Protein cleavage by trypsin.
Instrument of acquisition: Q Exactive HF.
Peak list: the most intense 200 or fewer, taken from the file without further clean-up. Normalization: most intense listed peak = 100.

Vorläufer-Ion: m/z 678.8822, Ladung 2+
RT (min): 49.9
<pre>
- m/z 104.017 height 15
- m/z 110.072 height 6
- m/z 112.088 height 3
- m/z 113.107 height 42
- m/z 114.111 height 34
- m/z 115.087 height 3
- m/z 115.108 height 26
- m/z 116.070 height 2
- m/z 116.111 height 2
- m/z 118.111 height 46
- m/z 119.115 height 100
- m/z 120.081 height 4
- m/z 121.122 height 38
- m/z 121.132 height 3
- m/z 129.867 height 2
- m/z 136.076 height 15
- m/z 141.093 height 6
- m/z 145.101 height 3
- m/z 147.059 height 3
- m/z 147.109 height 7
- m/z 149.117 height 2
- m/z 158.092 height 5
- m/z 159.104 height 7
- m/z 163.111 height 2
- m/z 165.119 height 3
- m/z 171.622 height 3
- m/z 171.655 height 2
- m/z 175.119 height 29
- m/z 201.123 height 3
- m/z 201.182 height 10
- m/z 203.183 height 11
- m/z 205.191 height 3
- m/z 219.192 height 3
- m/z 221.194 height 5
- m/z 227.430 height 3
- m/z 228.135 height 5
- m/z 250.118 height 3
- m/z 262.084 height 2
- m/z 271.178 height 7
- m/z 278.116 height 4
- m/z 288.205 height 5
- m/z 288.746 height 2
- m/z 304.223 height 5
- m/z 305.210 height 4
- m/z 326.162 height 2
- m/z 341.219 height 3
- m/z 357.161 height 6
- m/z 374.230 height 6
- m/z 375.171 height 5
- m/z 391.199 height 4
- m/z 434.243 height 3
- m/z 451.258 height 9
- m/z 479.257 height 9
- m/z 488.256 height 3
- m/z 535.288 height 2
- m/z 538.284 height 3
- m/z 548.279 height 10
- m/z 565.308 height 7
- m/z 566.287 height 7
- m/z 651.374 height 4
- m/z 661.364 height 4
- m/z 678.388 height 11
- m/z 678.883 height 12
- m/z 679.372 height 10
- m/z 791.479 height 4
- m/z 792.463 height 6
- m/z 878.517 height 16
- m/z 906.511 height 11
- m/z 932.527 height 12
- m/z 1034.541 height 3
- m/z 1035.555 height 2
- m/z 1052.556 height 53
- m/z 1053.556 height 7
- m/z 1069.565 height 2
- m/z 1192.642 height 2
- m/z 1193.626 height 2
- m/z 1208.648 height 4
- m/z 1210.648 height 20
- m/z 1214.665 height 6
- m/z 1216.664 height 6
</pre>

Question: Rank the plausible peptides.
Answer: (+304.21)-C(+71.04)SILNYLR - very likely, 90%

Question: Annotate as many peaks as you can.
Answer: 112.088 = imm. R-NH3, 113.107 = reporter ion, 114.111 = reporter ion, 115.108 = reporter ion, 116.111 = reporter ion, 118.111 = reporter ion, 119.115 = reporter ion, 121.122 = reporter ion, 136.076 = imm. Y, 158.092 = y1-NH3, 175.119 = y1, 201.123 = internal-SI, 228.135 = internal-LN, 250.118 = internal-NY-CO, 271.178 = y2-NH3, 278.116 = internal-NY, 288.205 = y2, 341.219 = internal-ILN, 391.199 = internal-LNY, 434.243 = y3-NH3, 451.258 = y3, 479.257 = b1, 548.279 = b2-H2O, 565.308 = y4, 566.287 = b2, 651.374 = a3, 661.364 = b3-H2O, 678.883 = precursor(2+), 791.479 = y6, 792.463 = b4, 878.517 = y7, 906.511 = b5, 1052.556 = b6-NH3, 1053.556 = b6-NH3 iso1, 1069.565 = b6

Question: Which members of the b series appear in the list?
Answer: b1, b2, b4, b5 and b6.